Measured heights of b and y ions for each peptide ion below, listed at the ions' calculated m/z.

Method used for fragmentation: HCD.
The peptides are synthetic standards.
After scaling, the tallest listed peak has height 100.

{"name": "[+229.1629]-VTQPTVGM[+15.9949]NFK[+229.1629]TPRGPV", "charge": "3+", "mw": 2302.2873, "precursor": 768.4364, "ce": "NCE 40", "data": [[215.139, 25, "y2"], [272.160, 9, "y3"], [329.239, 63, "b1"], [428.262, 4, "y4"], [430.286, 47, "b2"], [492.314, 3, "y7^2+"], [525.314, 50, "y5"], [558.345, 100, "b3"], [565.848, 7, "y8^2+"], [622.869, 9, "y9^2+"], [626.362, 12, "y6"], [655.398, 3, "b4"], [756.445, 26, "b5"], [855.514, 9, "b6"], [873.482, 6, "y14^2+"], [912.535, 10, "b7"], [983.620, 9, "y7"], [1130.688, 6, "y8"], [1244.731, 6, "y9"]]}

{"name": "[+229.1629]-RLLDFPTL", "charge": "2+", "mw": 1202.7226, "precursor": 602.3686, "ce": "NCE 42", "data": [[132.102, 2, "y1"], [233.150, 7, "y2"], [330.202, 6, "y3"], [364.237, 100, "b4^2+"], [386.271, 4, "b1"], [437.771, 8, "b5^2+"], [486.297, 8, "b6^2+"], [499.355, 1, "b2"], [536.821, 1, "b7^2+"], [612.439, 2, "b3"], [727.466, 20, "b4"], [874.535, 3, "b5"]]}

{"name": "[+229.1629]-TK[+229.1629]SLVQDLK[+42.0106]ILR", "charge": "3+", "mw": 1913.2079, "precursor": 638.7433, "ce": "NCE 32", "data": [[175.119, 21, "y1"], [344.742, 5, "b2^2+"], [388.258, 12, "b3^2+"], [401.287, 5, "y3"], [444.800, 28, "b4^2+"], [494.334, 43, "b5^2+"], [558.363, 22, "b6^2+"], [615.877, 100, "b7^2+"], [672.419, 22, "b8^2+"], [684.477, 52, "y5"], [757.471, 49, "b9^2+"], [792.506, 6, "y11^2+"], [799.504, 14, "y6"], [814.013, 23, "b10^2+"], [870.555, 9, "b11^2+"], [888.592, 6, "b4"], [927.562, 16, "y7"], [1026.631, 13, "y8"]]}

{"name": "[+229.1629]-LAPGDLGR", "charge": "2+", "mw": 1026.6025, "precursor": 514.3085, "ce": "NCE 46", "data": [[175.119, 59, "y1"], [232.140, 11, "y2"], [343.254, 57, "b1"], [345.224, 100, "y3"], [414.291, 54, "b2"], [460.251, 2, "y4"], [517.273, 5, "y5"], [568.366, 5, "b4"], [614.326, 19, "y6"], [683.393, 42, "b5"], [685.363, 10, "y7"], [796.477, 2, "b6"]]}

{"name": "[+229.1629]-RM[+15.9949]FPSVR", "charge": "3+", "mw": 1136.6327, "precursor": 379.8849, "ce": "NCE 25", "data": [[175.119, 45, "y1"], [193.639, 27, "b1^2+"], [229.640, 33, "y4^2+"], [267.157, 18, "b2^2+"], [274.187, 7, "y2"], [303.174, 2, "y5^2+"], [340.691, 8, "b3^2+"], [361.219, 23, "y3"], [386.271, 3, "b1"], [389.218, 1, "b4^2+"], [432.734, 23, "b5^2+"], [458.272, 100, "y4"], [482.268, 19, "b6^2+"], [605.341, 26, "y5"], [752.376, 2, "y6"]]}

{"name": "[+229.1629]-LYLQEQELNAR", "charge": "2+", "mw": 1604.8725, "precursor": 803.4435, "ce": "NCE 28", "data": [[175.119, 32, "y1"], [246.156, 9, "y2"], [343.254, 100, "b1"], [360.199, 11, "y3"], [473.283, 44, "y4"], [506.318, 54, "b2"], [602.326, 9, "y5"], [619.402, 51, "b3"], [730.384, 43, "y6"], [747.460, 37, "b4"], [859.427, 25, "y7"], [876.503, 43, "b5"], [987.485, 36, "y8"], [1004.561, 16, "b6"], [1100.569, 40, "y9"], [1133.604, 43, "b7"], [1263.633, 93, "y10"], [1360.731, 11, "b9"], [1431.768, 15, "b10"]]}

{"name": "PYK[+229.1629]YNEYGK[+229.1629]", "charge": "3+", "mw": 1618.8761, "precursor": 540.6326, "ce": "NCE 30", "data": [[261.123, 12, "b2"], [298.684, 5, "y3^2+"], [309.694, 46, "b3^2+"], [376.276, 21, "y1"], [391.226, 24, "b4^2+"], [433.297, 95, "y2"], [448.247, 17, "b5^2+"], [512.769, 29, "b6^2+"], [594.300, 8, "b7^2+"], [596.361, 100, "y3"], [618.381, 24, "b3"], [680.387, 40, "y7^2+"], [725.403, 45, "y4"], [761.919, 23, "y8^2+"], [781.445, 8, "b4"], [839.446, 26, "y5"], [895.488, 3, "b5"], [1002.509, 8, "y6"], [1024.530, 4, "b6"]]}

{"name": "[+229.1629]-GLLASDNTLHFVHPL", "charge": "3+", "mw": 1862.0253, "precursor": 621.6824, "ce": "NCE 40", "data": [[132.102, 2, "y1"], [229.155, 100, "y2"], [287.192, 6, "b1"], [375.208, 5, "y6^2+"], [400.276, 29, "b2"], [465.282, 2, "y4"], [513.360, 40, "b3"], [584.397, 34, "b4"], [612.350, 10, "y5"], [626.348, 26, "b10^2+"], [671.429, 12, "b5"], [699.883, 7, "b11^2+"], [749.409, 8, "y6"], [786.456, 35, "b6"], [900.499, 19, "b7"], [1001.547, 22, "b8"], [1114.631, 28, "b9"]]}

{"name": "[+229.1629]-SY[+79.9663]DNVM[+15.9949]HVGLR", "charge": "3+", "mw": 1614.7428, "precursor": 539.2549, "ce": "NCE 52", "data": [[175.119, 100, "y1"], [288.203, 8, "y2"], [291.180, 10, "y5^2+"], [317.202, 70, "b1"], [345.224, 62, "y3"], [444.293, 72, "y4"], [560.232, 38, "b2"], [581.352, 41, "y5"], [675.259, 85, "b3"], [789.302, 78, "b4"], [888.370, 8, "b5"]]}